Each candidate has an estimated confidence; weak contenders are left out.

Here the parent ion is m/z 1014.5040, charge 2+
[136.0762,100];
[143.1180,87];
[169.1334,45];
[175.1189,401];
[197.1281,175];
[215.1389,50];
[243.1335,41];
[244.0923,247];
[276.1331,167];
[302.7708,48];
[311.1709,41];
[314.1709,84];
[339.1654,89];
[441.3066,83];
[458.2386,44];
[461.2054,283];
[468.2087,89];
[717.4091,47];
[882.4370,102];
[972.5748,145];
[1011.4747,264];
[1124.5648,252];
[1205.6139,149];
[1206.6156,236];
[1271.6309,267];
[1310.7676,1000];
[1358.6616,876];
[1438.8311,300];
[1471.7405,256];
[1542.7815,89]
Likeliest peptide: ENLEAISFLQ[Deamidated]EATATAYR, probability 98%
Modifications: deamidation on Q10
Formula: C89H138N22O32
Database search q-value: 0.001
Order not fixed by the main ion series: E1-N2, L3-E4, E11-Y17
What each peak is:
mz,ion
136.08,imm. Y
175.12,y1
215.14,int LE-CO
243.13,int LE
244.09,b2
314.17,int LEA
339.17,b3-H2O
468.21,b4-H2O
882.44,y8
1011.47,y9
1124.56,y10
1271.63,y11
1358.66,y12
1471.74,y13
1542.78,y14

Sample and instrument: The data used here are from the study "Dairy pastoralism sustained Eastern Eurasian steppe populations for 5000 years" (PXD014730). Ancient dental calculus from individuals at archaeological sites in the Eastern Eurasian steppe was analysed by shotgun proteomics to detect dietary milk proteins. The aim was to date the onset of ruminant and horse dairying across about 5000 years. Conditions of this sample: organism: Homo sapiens (ancient); material: dental calculus; extract: demineralized, SP3 protein extraction. The digestion used trypsin. Spectra were acquired on Q Exactive.